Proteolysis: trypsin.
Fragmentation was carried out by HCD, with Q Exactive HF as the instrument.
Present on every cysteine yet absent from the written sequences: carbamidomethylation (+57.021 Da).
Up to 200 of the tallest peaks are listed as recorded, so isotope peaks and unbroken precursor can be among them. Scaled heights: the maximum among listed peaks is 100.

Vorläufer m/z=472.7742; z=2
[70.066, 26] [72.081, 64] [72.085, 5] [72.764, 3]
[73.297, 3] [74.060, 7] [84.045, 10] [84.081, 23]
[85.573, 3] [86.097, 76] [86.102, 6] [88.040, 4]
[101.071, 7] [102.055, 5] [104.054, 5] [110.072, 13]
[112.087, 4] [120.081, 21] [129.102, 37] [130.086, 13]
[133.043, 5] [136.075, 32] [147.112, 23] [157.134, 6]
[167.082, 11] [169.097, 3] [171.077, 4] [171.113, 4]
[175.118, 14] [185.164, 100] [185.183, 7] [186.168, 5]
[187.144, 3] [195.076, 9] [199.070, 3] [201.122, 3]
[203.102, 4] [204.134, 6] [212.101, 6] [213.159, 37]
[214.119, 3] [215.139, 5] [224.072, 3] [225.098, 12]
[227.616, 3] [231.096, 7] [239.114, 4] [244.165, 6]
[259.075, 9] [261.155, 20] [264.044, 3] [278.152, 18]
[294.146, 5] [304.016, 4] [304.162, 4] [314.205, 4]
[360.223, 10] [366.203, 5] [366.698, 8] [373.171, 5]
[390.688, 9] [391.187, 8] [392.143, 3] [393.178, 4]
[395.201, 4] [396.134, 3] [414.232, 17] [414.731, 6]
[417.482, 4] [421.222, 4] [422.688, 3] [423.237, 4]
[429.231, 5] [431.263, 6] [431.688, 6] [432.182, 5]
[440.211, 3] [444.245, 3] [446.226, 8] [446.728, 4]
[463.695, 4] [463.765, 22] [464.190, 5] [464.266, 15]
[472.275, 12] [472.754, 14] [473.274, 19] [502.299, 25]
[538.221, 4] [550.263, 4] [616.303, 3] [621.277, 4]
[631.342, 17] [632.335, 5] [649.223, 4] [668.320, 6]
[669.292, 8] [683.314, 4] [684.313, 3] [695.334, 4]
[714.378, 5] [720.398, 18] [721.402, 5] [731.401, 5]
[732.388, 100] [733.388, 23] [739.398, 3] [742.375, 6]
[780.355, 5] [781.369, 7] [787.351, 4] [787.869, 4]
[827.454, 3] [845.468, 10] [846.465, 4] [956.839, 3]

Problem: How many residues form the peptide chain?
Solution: 10 residues long.

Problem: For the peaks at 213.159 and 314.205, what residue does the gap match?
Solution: Peak-to-peak difference 101.046; matches threonine (T), residue mass 101.048.

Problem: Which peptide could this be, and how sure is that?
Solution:
1) VLTEAAVGGK	0.99

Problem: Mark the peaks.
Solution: y1 147.11 | y2 204.13 | y3 261.16 | y4 360.22 | y5 431.26 | y6 502.30 | y7 631.34 | y8 732.39 | y8(2+) 366.70 | y9 845.47 | y9(2+) 423.24 | b2 213.16 | b3 314.21 | y1-H2O 129.10 | y1-NH3 130.09 | y5-NH3 414.23 | y8-H2O 714.38 | y9-H2O 827.45 | a2 185.16 | parent-H2O(2+) 463.77 | int AV 171.11 | int LT-CO 187.14 | int TE-CO 203.10 | int VGG 214.12 | int LT 215.14 | int TE 231.10 | int TEAA 373.17 | immonium V 72.08 | immonium T 74.06 | immonium E-H2O 84.05 | immonium K-NH3 84.08 | immonium L/I 86.10 | immonium E 102.06 | a2 M+1 186.17 | parent-H2O(2+) M+1 464.27 | y8 M+1 733.39 | y9 M+1 846.47

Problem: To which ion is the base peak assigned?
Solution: That's y8 at m/z 732.388, in other words the last 8 residues (TEAAVGGK), charge 1+.

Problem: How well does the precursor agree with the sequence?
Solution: The error is 0.0 ppm, given a calculated m/z of 472.7742.

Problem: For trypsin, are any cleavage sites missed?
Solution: Missed cleavages: none.